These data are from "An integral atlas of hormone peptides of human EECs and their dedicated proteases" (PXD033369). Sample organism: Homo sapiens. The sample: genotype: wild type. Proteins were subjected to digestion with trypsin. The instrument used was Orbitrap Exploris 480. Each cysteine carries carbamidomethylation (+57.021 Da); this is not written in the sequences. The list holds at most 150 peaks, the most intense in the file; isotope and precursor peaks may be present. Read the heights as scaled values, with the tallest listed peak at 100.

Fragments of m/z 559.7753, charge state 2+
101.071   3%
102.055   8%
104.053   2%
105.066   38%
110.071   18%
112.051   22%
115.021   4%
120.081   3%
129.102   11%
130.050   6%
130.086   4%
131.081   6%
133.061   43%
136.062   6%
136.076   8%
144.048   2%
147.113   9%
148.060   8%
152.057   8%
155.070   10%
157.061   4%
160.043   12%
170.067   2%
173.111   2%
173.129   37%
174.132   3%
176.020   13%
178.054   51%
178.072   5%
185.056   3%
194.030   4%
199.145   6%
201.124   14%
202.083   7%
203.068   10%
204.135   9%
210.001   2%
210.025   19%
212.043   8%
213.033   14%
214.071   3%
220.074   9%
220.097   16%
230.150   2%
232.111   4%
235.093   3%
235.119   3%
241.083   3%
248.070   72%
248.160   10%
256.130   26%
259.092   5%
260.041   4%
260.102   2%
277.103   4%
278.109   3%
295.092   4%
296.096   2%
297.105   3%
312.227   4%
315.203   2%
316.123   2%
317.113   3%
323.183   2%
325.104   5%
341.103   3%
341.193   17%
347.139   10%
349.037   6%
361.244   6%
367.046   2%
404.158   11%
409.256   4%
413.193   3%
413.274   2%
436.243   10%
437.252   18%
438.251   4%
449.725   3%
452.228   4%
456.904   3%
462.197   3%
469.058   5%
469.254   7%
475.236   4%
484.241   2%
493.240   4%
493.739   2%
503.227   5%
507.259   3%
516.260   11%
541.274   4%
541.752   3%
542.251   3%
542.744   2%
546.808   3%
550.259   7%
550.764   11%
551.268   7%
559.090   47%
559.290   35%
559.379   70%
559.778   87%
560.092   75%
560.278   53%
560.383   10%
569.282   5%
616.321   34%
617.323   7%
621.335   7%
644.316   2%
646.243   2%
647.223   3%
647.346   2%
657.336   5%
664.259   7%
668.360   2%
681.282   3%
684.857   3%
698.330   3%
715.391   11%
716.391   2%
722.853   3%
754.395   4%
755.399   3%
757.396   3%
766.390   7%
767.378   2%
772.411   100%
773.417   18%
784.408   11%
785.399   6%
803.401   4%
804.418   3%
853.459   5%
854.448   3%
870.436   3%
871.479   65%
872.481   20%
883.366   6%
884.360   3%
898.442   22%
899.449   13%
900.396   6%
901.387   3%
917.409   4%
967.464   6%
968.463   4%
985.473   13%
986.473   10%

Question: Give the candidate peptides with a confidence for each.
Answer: SCVGVFQHGK
Confidence: 0.99

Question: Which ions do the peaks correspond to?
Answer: 101.071: imm(Q), 110.071: imm(H), 120.081: imm(F), 129.102: y1-H2O, 130.086: y1-NH3, 147.113: y1, 204.135: y2, 220.074: a2, 248.070: b2, 323.183: y3-H2O, 341.193: y3, 347.139: b3, 404.158: b4, 413.193: internal FQH, 436.243: y8++, 452.228: y4-NH3, 469.254: y4, 475.236: a5, 503.227: b5, 516.260: y9++, 550.764: prec-H2O++, 551.268: prec-H2O++ isotope, 559.778: prec++, 560.278: prec++ isotope, 616.321: y5, 617.323: y5 isotope, 715.391: y6, 716.391: y6 isotope, 772.411: y7, 773.417: y7 isotope, 854.448: y8-NH3, 871.479: y8, 872.481: y8 isotope

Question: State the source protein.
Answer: Heat shock-related 70 kDa protein 2 (HSPA2, P54652), residues 17 to 26; number of other genes with the same peptide: 3.

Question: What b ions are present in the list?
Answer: b2, b3, b4 and b5.

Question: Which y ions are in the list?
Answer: y1, y2, y3, y4, y5, y6, y7, y8 and y9.